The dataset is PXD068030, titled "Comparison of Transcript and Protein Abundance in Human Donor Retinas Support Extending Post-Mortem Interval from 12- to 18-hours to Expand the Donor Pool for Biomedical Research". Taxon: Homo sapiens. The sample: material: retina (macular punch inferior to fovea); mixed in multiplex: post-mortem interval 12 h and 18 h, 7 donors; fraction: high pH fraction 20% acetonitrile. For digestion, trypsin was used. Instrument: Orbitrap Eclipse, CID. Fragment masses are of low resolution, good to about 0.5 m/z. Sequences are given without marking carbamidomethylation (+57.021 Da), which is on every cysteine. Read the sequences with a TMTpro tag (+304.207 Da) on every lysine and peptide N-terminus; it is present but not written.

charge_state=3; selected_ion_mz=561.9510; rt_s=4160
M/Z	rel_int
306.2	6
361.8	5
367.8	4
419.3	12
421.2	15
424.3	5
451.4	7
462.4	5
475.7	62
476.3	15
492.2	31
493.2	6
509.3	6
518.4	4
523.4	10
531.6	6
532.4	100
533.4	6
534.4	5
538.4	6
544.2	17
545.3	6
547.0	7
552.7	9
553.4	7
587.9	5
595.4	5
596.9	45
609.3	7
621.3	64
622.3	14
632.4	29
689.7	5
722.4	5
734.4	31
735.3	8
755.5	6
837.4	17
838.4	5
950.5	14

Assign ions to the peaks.
306.2 is y2, 421.2 is y3, 492.2 is y4, 621.3 is y5, 734.4 is y6, 367.8 is y6²⁺, 424.3 is y7²⁺, 538.4 is y9²⁺, 609.3 is b3, 722.4 is b4, 837.4 is b5, 419.3 is b5²⁺, 950.5 is b6, 475.7 is b6²⁺, 532.4 is b7²⁺, 596.9 is b8²⁺, 632.4 is b9²⁺, 755.5 is b11²⁺, 523.4 is b7-H2O²⁺, 587.9 is b8-H2O²⁺, 493.2 is y4 M+1, 622.3 is y5 M+1, 735.3 is y6 M+1, 838.4 is b5 M+1

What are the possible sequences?
- SGCLDLLEADMR: high, 99%

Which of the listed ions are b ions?
b3, b4, b5, b6, b7, b8, b9 and b11.